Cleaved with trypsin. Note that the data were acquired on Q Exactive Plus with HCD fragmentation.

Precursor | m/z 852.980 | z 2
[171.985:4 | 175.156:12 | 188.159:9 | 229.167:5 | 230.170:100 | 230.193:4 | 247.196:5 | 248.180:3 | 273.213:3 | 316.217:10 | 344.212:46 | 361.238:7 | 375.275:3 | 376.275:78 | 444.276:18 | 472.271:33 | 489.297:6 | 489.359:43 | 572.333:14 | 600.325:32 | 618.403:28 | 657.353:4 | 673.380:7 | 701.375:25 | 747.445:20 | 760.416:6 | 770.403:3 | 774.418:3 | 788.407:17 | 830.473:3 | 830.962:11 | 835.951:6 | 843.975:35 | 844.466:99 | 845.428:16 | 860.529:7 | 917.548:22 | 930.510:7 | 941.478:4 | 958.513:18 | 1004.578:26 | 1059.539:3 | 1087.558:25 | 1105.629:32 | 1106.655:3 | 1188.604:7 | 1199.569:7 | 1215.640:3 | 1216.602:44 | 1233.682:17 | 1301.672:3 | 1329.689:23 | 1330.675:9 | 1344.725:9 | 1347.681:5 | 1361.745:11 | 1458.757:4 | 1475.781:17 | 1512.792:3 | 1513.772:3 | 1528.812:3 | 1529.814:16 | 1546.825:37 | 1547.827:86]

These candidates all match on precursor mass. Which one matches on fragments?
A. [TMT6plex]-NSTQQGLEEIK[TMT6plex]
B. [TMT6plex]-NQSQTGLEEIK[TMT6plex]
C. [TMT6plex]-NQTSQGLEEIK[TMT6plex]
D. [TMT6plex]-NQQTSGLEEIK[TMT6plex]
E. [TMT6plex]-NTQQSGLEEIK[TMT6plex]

Best fit: D
The b and y ions that match come to 14 for A, 16 for B, 16 for C, 20 for D and 16 for E.

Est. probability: 99%
Peaks accounted for: whole tag 230.170 | a1 316.217 | b1 344.212 | y1 376.275 | a2 444.276 | b2 472.271 | y2 489.359 | a3 572.333 | b3 600.325 | y3 618.403 | a4 673.380 | b4 701.375 | y4 747.445 | a5 760.416 | b5-H2O 770.403 | b5 788.407 | precursor-H2O²⁺ 843.975 | precursor-NH3²⁺ 844.466 | b6 845.428 | y5 860.529 | y6 917.548 | b7-NH3 941.478 | b7 958.513 | y7 1004.578 | b8 1087.558 | y8 1105.629 | a9 1188.604 | b9-NH3 1199.569 | b9 1216.602 | y9 1233.682 | b10 1329.689 | y10-NH3 1344.725 | y10 1361.745